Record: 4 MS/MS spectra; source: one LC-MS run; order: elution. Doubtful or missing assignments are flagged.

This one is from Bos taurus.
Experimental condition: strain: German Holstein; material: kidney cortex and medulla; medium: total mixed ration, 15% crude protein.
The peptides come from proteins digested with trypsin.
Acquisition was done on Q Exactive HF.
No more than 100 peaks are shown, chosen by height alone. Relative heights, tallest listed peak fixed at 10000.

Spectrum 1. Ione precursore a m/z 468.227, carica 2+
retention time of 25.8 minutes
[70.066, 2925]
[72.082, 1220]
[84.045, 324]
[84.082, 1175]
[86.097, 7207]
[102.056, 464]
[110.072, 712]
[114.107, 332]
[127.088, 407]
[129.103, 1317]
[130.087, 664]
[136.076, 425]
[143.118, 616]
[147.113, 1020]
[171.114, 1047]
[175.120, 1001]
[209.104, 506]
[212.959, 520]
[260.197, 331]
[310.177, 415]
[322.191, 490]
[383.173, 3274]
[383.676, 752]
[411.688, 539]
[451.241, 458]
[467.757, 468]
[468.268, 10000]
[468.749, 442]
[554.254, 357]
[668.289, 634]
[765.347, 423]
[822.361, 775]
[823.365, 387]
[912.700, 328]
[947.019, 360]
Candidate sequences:
* LGPNDQ[Deamidated]YK | 0.65
* LGPN[Deamidated]DQYK | 0.30
The site of the modification is ambiguous.
Marked peaks, assuming the first:
y1 147.113
y2 310.177
y4 554.254
y5 668.289
y6 765.347
y6(2+) 383.173
y7 822.361
y7(2+) 411.688
b2 171.114
y1-H2O 129.103
y1-NH3 130.087
a2 143.118
imm(P) 70.066
imm(K-NH3) 84.082
imm(L/I) 86.097
imm(Y) 136.076
y6(2+) M+1 383.676
y7 M+1 823.365

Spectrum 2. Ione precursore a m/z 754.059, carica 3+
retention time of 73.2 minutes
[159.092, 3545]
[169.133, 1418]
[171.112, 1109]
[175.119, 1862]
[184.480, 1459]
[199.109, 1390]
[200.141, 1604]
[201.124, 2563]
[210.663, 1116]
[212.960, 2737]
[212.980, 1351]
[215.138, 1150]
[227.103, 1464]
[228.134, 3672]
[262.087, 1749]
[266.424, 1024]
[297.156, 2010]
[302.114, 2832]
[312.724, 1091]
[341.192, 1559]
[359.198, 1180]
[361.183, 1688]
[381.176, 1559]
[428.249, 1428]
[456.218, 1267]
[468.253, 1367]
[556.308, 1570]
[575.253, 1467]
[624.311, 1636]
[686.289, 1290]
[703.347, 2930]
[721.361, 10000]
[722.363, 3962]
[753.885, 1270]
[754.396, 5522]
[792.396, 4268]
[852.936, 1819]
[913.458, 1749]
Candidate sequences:
* VQSLQPVVSC[Propionamide]GWLAPPAN[Deamidated]GHK | 0.90
Marked peaks:
y3 341.192
y4 456.218
y6 624.311
y7 721.361
y7(2+) 361.183
y8 792.396
y16(2+) 852.936
b2 228.134
b4 428.249
b5 556.308
b3-H2O 297.156
a2 200.141
internal SL 201.124
internal SC[Propionamide] 262.087
internal PPAN[Deamidated] 381.176
internal PPAN[Deamidated]GH 575.253
imm(W) 159.092
y7 M+1 722.363

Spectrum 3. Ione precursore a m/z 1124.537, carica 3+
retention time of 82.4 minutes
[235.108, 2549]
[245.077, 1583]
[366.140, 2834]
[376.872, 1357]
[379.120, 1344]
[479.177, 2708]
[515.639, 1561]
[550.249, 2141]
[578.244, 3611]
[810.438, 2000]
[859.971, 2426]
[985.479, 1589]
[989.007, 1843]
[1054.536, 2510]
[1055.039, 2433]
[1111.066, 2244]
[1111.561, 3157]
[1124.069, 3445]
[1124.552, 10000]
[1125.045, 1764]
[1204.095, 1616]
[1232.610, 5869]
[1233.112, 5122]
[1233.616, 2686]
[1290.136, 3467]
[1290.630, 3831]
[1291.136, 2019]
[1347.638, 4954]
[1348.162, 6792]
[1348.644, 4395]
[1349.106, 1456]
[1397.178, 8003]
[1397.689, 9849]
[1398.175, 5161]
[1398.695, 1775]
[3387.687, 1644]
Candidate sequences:
* AYEDVVDDGGELMEERPPFPATAAPLAQPER with an M+1 precursor | 0.90
Marked peaks:
y7 810.438
y16(2+) 859.971
y18(2+) 989.007
y19(2+) 1054.536
y20(2+) 1111.066
y22(2+) 1204.095
y23(2+) 1232.610
y24(2+) 1290.136
y25(2+) 1347.638
y26(2+) 1397.178
b2 235.108
b4 479.177
b5 578.244
a5 550.249
internal ED 245.077
y19(2+) M+1 1055.039
y20(2+) M+1 1111.561
y23(2+) M+1 1233.112
y23(2+) M+2 1233.616
y24(2+) M+1 1290.630
y24(2+) M+2 1291.136
y26(2+) M+1 1397.689

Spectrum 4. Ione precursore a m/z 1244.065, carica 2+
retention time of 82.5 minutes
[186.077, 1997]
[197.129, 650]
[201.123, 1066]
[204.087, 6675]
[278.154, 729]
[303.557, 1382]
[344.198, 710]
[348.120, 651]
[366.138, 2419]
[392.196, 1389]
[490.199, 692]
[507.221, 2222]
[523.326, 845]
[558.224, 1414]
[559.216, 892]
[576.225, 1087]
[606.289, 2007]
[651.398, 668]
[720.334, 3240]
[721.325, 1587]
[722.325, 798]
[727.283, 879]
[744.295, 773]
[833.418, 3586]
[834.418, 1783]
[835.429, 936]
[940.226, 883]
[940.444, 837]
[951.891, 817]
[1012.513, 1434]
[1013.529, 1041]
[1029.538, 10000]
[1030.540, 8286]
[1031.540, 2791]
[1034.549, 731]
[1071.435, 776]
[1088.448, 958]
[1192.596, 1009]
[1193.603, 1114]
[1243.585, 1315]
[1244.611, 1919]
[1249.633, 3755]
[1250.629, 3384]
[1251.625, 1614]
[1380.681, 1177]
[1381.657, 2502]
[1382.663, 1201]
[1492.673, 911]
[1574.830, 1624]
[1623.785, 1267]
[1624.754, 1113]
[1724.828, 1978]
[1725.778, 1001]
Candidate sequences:
* EVMDTWTNQMGYPVLNVDNMK with an M+2 precursor | 0.95
Marked peaks:
y2 278.154
y3 392.196
y4 507.221
y5 606.289
y6 720.334
y7 833.418
y9 1029.538
y10 1192.596
y11 1249.633
y12 1380.681
b5 576.225
y4-NH3 490.199
y9-NH3 1012.513
b5-H2O 558.224
b6-H2O 744.295
b9-NH3 1088.448
a2 201.123
internal PV 197.129
internal MDT 348.120
internal PVLNV 523.326
y7 M+1 834.418
y7 M+2 835.429
y9 M+1 1030.540
y9 M+2 1031.540
y10 M+1 1193.603
y11 M+1 1250.629
y11 M+2 1251.625